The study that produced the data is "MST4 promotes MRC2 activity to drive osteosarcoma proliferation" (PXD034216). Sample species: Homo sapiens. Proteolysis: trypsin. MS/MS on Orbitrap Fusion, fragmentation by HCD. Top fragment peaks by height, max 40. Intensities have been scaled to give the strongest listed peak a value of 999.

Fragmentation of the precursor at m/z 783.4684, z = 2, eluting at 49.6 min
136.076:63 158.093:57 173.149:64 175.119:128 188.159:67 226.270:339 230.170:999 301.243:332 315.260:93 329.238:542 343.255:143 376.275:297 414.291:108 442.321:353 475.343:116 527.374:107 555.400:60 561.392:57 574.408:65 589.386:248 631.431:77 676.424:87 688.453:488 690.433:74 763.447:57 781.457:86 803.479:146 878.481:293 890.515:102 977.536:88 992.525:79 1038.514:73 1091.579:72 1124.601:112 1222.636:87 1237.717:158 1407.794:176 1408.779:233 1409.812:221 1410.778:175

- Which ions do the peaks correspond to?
  - y1 +K[TMT6plex], 376.275
- y2 +V, 475.343
- y3 +V, 574.408
- y4 +G, 631.431
- y5 +G, 688.453
- y6 +N[Deamidated], 803.479
- y7 +S, 890.515
- y8 +S, 977.536
- y9 +F, 1124.601
- y10 +L, 1237.717
- b1 +[TMT6plex]-V, 329.238
- b2 +L, 442.321
- b3 +F, 589.386
- b4 +S, 676.424
- b5 +S, 763.447
- b6 +N[Deamidated], 878.481
- b8 +GG, 992.525
- b9 +V, 1091.579
- a1, 301.243
- a3, 561.392
- tag ion, 230.170

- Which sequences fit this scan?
  [TMT6plex]-VLFSSN[Deamidated]GGVVK[TMT6plex] - 99%